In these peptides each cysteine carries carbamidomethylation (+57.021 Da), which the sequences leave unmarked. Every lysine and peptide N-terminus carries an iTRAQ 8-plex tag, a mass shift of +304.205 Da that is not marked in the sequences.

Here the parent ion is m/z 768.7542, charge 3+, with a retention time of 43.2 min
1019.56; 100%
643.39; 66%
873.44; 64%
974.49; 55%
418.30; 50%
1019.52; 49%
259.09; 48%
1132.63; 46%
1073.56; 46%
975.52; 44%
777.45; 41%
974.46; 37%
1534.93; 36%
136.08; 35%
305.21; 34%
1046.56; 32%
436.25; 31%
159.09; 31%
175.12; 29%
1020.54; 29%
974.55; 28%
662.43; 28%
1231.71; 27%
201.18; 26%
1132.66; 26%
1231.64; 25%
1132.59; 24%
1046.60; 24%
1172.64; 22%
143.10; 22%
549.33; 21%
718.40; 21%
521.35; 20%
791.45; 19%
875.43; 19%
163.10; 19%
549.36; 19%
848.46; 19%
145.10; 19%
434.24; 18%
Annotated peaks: {"y1+ +R": 175.12, "y6+": 643.39, "y8+ +N(+0.98)D": 873.44, "y9+ +T": 974.49, "y10+ +V": 1073.56, "y11+ +V": 1172.64, "b1+ +M": 436.25, "b2+ +L": 549.33, "b3+ +L": 662.43, "b4+ +D": 777.45, "b8+": 1019.56, "b9+ +I": 1132.63, "b10+ +V": 1231.71, "a2+": 521.35, "whole tag": 305.21}
Candidates:
1. MLLDAGGGIVVTN(+0.98)DGNAILR, 90%
Intensity explained: 47%
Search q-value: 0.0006
Measured neutral mass: 2303.241 Da
Order taken from the database: A5-G8, N13-D14, G15-L19

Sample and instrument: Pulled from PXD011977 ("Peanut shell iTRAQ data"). Source species: Arachis hypogaea. Experimental condition: run type: fraction series; material: shell; extract: high-pH reversed-phase peptide fraction; itraq channels: mixed treatment conditions. Protein digestion was performed with trypsin. Instrument of acquisition: TripleTOF 5600.